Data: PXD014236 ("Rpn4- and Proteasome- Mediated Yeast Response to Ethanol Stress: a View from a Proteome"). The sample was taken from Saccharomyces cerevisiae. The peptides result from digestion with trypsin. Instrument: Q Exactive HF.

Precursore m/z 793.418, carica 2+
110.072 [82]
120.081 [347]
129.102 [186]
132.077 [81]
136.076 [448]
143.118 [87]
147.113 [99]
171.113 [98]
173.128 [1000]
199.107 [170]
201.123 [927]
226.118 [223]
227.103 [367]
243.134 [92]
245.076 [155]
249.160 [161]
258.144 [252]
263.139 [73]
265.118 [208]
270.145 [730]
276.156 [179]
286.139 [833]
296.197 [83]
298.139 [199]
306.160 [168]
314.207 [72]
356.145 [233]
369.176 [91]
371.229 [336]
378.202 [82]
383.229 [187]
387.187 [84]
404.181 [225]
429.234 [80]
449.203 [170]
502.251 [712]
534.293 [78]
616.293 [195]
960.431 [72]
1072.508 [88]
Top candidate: SISILLDEVNPEEK
Match probability: 0.90
Modified residues: none
Monoisotopic mass: 1584.8247 Da
Explained intensity: 57%
Backbone bonds with an ion: 6 of 13
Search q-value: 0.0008
Taxon: Saccharomyces cerevisiae
Neutral mass: 1584.821 Da
Termini: one end was not made by the enzyme
Matched peaks: 129.102: y1-H2O, 147.113: y1, 173.128: a2, 199.107: internal PE-CO, 201.123: b2, 227.103: internal PE, 245.076: internal DE, 258.144: y2-H2O, 270.145: b3-H2O, 276.156: y2, 296.197: internal ISI-H2O, 314.207: internal ISI, 356.145: internal PEE, 383.229: b4-H2O, 387.187: y3-H2O, 502.251: y4, 616.293: y5, 1072.508: y9